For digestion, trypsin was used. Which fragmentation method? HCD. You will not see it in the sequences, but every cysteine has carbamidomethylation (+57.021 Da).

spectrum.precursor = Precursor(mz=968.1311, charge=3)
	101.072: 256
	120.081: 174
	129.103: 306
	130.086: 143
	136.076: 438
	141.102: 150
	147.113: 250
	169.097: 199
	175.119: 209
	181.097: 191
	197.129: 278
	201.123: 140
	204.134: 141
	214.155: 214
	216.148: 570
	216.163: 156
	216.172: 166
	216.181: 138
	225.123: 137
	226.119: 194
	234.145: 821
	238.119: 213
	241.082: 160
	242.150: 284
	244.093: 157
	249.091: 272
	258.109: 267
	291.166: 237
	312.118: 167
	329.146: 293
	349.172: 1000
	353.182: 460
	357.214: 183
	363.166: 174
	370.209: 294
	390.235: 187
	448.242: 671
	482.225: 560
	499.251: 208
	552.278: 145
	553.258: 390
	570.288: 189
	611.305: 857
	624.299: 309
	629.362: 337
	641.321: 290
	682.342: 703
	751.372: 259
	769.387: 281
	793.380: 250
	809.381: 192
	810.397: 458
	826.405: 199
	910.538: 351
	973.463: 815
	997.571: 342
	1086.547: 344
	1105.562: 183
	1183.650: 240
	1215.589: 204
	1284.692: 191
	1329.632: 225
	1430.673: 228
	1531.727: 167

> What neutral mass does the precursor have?
With 1.00728 as the proton mass, (m/z − 1.00728) × 3 = 2901.371 Da.

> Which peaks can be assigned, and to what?
y1: 147.113
y2: 234.145
y3: 349.172
y4: 448.242
y5: 611.305
y6: 682.342
y7: 810.397
y8: 973.463
y9: 1086.547
y10: 1215.589
y11: 1329.632
y12: 1430.673
y13: 1531.727
b2: 242.150
b3: 370.209
b4: 499.251
b5: 570.288
b6: 641.321
b7: 769.387
b8: 826.405
y1-H2O: 129.103
y1-NH3: 130.086
y7-NH3: 793.380
b2-NH3: 225.123
b3-NH3: 353.182
b4-NH3: 482.225
b5-H2O: 552.278
b5-NH3: 553.258
b6-NH3: 624.299
b7-H2O: 751.372
b8-NH3: 809.381
b11-H2O: 1105.562
a1: 101.072
a2: 214.155
int(TV): 201.123
int(NE): 244.093
int(TM[Oxidation]): 249.091
int(QE): 258.109
int(QEA): 329.146
int(YQA): 363.166
immonium Y: 136.076

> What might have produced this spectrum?
QLQEAAQGPTVTM[Oxidation]TTNELYQAYVDSK [0.99]